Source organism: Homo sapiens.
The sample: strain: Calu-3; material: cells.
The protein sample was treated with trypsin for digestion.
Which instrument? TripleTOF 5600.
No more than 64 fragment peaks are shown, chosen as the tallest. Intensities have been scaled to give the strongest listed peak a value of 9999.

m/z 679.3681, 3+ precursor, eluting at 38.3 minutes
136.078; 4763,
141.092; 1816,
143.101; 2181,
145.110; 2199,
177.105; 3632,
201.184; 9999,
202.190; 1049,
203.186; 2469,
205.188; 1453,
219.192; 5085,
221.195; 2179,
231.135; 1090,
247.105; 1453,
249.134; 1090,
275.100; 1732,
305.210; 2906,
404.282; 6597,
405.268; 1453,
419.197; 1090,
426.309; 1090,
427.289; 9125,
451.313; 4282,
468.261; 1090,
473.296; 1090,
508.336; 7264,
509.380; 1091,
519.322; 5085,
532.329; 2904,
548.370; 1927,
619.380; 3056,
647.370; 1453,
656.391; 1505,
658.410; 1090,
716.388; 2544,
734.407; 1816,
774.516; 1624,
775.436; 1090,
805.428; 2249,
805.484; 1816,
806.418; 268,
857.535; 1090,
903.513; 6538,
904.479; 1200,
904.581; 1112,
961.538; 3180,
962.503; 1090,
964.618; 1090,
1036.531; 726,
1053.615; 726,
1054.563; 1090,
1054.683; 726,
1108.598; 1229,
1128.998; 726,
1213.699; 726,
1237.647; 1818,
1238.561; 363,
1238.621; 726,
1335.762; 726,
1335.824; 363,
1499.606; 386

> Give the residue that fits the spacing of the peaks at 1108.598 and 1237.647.
The separation is 129.049, consistent with glutamate (E) at residue mass 129.043.

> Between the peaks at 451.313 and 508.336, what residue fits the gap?
Observed 57.023, residue mass 57.021, matched to glycine (G).

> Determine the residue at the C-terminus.
Lysine, symbol K.

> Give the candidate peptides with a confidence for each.
[iTRAQ8plex]-VDQSAVGFEYQGK[iTRAQ8plex]
Confidence in the match: confident, 99%

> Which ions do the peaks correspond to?
ion	m/z
immonium Y	136.078
b1	404.282
y1	451.313
y2	508.336
a3	619.380
b3	647.370
b4-H2O	716.388
b4	734.407
b5	805.428
b7	961.538
b8	1108.598
b9	1237.647

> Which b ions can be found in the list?
b1, b3, b4, b5, b7, b8 and b9.

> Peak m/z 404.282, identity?
Identity of m/z 404.282: b1 - the first residue (V), charge 1+.

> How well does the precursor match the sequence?
Error in ppm: -0.5 (calculated m/z 679.3685).